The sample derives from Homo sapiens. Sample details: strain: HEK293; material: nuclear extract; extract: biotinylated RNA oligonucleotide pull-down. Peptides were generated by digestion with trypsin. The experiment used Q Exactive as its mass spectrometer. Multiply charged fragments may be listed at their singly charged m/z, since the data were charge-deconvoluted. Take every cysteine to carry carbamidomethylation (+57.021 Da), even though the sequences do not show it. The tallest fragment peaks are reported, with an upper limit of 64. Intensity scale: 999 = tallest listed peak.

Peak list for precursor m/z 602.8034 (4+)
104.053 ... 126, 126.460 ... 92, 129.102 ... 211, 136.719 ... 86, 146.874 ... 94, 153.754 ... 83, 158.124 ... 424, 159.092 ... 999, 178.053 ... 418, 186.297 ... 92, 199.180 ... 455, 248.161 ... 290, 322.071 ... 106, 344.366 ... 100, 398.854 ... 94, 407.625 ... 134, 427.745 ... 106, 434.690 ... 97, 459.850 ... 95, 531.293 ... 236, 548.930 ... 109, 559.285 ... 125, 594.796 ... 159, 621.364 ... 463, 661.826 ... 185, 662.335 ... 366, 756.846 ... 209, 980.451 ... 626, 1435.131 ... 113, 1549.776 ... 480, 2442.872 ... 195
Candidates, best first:
* KLGEMWNNLNDSEKQPYITK (very likely, 90%)
PTMs: none
Formula: C106H166N28O34S
Calculated monoisotopic mass: 2407.1842 Da
Bonds covered: 5 of 19
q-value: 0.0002
From protein: High mobility group protein B3 (HMGB3, O15347)
Species: Homo sapiens
Identified fragments: immonium W at 159.092 | y13 at 1549.776 | y5 at 621.364 | y2 at 248.161 | a5 at 531.293 | y1-H2O at 129.102 | y11 2+ at 661.826 | immonium M at 104.053 | b5 at 559.285